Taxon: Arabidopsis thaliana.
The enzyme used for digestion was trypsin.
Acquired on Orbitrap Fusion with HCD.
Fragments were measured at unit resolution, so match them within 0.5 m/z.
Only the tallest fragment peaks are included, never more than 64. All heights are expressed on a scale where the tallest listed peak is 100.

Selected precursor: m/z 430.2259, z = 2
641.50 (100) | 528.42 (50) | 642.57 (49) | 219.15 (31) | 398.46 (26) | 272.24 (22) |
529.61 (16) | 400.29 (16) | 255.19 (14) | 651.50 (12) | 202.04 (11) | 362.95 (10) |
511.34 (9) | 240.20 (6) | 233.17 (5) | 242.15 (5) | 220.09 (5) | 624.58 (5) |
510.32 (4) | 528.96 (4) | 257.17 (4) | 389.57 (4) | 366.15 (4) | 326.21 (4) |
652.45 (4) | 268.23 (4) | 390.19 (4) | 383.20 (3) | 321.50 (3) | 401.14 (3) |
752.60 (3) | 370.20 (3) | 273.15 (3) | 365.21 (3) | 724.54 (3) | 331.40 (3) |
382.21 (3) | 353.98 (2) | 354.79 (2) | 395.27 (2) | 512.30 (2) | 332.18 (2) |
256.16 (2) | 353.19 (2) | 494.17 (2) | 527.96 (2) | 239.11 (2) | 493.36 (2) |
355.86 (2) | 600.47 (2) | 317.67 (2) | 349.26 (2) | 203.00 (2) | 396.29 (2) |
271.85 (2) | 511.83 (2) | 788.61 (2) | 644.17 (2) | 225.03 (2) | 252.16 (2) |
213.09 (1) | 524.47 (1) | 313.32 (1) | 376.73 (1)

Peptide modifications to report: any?
Yes, as follows: oxidation on M2.

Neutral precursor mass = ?
Neutral mass: 858.437 Da; formula: (m/z − 1.00728) × 2.

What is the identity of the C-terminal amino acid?
R, that is, arginine.

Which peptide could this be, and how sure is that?
1. AM[Oxidation]IQQPR (confident)

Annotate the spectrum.
y2 (272.24), y3 (400.29), y4 (528.42), y5 (641.50), b2 (219.15), y2-NH3 (255.19), y4-H2O (510.32), y4-NH3 (511.34), y3 iso1 (401.14), y5 iso1 (642.57)

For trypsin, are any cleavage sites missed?
No, none.

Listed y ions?
y2, y3, y4 and y5.

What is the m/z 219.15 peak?
At m/z 219.15: b2, corresponding to the first 2 residues (AM), charge 1+.

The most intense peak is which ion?
m/z 641.50 is labelled y5, which refers to the last 5 residues (IQQPR), charge 1+.